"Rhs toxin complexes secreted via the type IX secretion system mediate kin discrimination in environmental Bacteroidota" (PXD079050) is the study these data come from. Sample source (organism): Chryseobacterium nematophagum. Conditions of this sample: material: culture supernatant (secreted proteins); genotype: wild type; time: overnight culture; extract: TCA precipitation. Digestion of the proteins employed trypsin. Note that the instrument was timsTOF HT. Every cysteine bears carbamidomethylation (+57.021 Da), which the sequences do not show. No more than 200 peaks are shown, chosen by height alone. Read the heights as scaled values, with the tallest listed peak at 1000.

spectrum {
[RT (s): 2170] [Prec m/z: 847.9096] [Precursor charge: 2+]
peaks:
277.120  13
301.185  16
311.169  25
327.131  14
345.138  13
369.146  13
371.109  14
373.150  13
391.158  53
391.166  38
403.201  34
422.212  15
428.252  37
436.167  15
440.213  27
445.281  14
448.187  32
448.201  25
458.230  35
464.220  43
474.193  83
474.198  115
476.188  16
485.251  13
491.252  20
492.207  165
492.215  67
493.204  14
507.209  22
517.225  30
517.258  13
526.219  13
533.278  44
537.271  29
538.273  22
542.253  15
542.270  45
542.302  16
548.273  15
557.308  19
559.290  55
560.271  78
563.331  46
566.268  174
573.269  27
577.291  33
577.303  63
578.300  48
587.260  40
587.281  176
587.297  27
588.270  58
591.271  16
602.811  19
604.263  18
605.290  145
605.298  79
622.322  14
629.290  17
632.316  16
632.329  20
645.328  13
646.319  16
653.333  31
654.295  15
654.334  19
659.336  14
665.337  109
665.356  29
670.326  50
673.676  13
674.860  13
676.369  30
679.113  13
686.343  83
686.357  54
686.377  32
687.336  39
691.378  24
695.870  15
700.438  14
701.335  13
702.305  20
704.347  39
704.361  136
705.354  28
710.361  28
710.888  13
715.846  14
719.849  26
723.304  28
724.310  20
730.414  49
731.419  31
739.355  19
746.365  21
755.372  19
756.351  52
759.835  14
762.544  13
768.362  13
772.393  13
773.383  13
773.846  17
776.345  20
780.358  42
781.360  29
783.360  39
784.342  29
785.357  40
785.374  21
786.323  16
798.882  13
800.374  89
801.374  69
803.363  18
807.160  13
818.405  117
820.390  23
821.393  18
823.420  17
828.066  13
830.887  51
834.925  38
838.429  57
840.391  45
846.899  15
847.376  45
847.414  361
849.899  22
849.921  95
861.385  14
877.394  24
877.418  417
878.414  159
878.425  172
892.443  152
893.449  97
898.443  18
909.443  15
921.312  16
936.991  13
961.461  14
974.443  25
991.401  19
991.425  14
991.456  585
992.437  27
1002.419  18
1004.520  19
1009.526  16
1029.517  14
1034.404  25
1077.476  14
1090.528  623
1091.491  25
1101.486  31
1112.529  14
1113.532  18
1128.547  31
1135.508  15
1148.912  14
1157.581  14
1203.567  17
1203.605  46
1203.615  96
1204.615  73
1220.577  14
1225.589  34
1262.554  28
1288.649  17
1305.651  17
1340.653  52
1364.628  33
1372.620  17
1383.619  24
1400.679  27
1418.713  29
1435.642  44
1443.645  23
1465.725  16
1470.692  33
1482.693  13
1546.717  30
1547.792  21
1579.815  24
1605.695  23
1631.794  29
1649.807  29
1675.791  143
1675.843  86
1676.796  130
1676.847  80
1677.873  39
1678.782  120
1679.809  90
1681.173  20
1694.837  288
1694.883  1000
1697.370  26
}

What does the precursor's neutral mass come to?
1693.805 Da, from (m/z − 1.00728) × 2.

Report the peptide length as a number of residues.
14 amino acid residues.

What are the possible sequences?
FENTIVNPDVYNNR (99%)

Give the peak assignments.
y9 1090.528 | y8 991.456 | y7 877.418 | b5-H2O 587.281 | y4 566.268 | y7 M+1 878.425 | b4 492.207 | b5 605.290 | b6 704.361 | b7 818.405 | b4-H2O 474.198 | y5 665.337 | y10 1203.615 | y10 M+1 1204.615 | b5-NH3 588.270 | b6-H2O 686.357 | b3 391.158 | y6 780.358 | b6-NH3 687.336 | int. NTIV 428.252 | y3 403.201 | a6 676.369 | y12 1418.713 | y6 M+1 781.360 | y12-H2O 1400.679 | int. VNP 311.169 | y8-NH3 974.443 | b10-NH3 M+1 1113.532 | b8-NH3 898.443 | int. NPD 327.131 | b10-NH3 1112.529 | int. ENT 345.138 | y12-NH3++ 701.335 | b3-H2O 373.150 | b2 277.120

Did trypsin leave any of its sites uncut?
No, none.

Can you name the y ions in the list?
y3, y4, y5, y6, y7, y8, y9, y10 and y12.